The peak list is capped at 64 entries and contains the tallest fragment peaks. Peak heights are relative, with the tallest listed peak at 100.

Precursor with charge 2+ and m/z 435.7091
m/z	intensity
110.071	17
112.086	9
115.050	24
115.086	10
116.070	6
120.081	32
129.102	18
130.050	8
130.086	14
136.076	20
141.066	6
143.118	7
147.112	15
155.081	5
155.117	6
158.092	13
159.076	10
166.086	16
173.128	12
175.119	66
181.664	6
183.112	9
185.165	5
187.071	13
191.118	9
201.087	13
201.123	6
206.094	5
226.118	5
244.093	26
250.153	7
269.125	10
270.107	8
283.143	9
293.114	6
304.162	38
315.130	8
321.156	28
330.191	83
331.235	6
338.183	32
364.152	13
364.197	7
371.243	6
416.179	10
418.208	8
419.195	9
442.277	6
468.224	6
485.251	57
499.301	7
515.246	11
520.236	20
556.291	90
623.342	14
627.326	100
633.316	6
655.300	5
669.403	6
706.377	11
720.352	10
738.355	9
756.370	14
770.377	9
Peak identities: R-17 immonium = 112.086, b2 = 115.050, F immonium = 120.081, Y immonium = 136.076, y1-17 = 158.092, internal GE-28 = 159.076, y1 = 175.119, internal GE = 187.071, internal EA = 201.087, b3 = 244.093, b4 = 315.130, y2-17 = 321.156, y2 = 338.183, internal EAAF = 419.195, y3-17 = 468.224, y3 = 485.251, y4 = 556.291, y5 = 627.326, y6-18 = 738.355, y6 = 756.370
Sequence: GGEAAFYR
Chance of being right: 99%
Intensity explained: 54%
Cleavages seen: 6 of 7
Protein's organism: Mycobacterium tuberculosis
Neutral mass: 869.404 Da
Order taken from the database: none
Likely co-fragmented peptide: KGDDVASITDER (3+, m/z 435.88): y2 = 304.162, b4 = 416.179, b5 = 515.246, y4 = 520.236, y6 = 720.352

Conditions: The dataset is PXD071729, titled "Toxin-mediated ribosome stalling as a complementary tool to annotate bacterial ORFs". Species sampled: Mycobacterium tuberculosis H37Rv. Digestion enzyme: trypsin. The mass spectrometer used for acquisition was Orbitrap Eclipse.